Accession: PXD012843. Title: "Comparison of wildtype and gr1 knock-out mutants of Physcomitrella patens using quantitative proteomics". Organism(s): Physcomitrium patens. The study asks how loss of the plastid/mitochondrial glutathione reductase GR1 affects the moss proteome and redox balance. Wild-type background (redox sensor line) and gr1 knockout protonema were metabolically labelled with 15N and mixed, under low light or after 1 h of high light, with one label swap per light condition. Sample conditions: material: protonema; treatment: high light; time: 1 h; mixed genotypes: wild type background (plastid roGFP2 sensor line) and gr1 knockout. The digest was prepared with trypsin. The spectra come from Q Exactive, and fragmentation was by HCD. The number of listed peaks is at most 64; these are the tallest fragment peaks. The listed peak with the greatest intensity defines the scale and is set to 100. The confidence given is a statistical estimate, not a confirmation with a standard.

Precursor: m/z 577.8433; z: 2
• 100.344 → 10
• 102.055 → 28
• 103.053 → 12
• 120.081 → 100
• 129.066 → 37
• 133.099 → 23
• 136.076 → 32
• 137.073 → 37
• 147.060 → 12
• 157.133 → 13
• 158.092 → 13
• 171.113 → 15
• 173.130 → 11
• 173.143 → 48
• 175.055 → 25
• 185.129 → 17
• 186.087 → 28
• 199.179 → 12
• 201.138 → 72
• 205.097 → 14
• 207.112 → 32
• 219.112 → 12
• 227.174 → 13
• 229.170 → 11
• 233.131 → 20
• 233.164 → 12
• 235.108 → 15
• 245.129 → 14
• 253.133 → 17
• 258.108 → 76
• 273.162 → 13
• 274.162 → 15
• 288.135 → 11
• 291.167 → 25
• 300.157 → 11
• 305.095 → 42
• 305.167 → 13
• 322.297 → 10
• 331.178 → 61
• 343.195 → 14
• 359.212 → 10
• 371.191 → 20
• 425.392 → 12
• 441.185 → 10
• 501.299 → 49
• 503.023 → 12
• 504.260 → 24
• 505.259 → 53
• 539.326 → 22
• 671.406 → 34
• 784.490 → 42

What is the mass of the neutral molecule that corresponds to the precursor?
The calculation (m/z − 1.00728) × 2 returns 1153.672 Da.

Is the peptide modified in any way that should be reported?
No, none to report.

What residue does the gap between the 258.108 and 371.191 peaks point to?
A residue mass of 113.084, that of leucine or isoleucine (L/I), matches the observed gap of 113.083.

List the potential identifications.
  AGEIIGIPIGSK - 95%

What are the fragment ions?
102.055 imm. E
129.066 b2
258.108 b3
291.167 y3
300.157 internal-GEI
343.195 a4
371.191 b4
501.299 y5
671.406 y7
784.490 y8

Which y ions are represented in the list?
y3, y5, y7 and y8.